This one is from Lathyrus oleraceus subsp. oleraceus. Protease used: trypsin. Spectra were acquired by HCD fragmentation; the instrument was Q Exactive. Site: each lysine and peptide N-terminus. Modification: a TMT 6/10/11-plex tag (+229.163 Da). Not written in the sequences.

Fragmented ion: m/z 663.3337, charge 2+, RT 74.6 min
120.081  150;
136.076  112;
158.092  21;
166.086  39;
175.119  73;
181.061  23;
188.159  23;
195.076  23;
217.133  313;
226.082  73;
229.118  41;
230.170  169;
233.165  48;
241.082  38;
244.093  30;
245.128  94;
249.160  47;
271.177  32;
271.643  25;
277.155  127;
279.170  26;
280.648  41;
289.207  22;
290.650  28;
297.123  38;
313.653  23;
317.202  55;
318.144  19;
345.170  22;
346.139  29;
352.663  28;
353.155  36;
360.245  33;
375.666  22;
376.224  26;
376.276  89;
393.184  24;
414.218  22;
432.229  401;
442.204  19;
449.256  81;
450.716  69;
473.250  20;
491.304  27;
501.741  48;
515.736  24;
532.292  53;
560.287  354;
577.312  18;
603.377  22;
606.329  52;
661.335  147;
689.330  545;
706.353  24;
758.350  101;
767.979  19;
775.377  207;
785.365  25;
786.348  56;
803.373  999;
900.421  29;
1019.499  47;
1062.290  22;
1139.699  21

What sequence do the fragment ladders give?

The neutral mass calculated from the precursor m/z 663.3337 and charge 2+ is 1324.653 Da.

b fragments, read from the N-terminus, starting with one proton (1.007):
b1 317.202: +316.195 = S with the terminal +229.16
b2 432.229: +115.027 = D
b3 560.287: +128.058 = Q
b4 689.330: +129.043 = E
b5 803.373: +114.043 = N
b6 900.421: +97.048 = P
Delta (MH+ - H2O - last b): 407.23 = a gap (residues unknown)

What the steps support is SDQENP[407.23]; they leave the rest open.

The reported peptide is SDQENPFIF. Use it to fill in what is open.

407.23: FIF, 407.221 by calculation
Its calculated mass is 1324.650 Da, and the precursor gives 1324.653.

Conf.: 99%
Assignments:
803.373	b5
689.330	b4
432.229	b2
560.287	b3
217.133	internal PF-CO
775.377	a5
230.170	intact tag
120.081	imm(F)
661.335	a4
245.128	internal PF
786.348	b5-NH3
317.202	b1
532.292	a3
166.086	y1
244.093	internal DQ
900.421	b6
279.170	y2
785.365	b5-H2O
414.218	b2-H2O
289.207	a1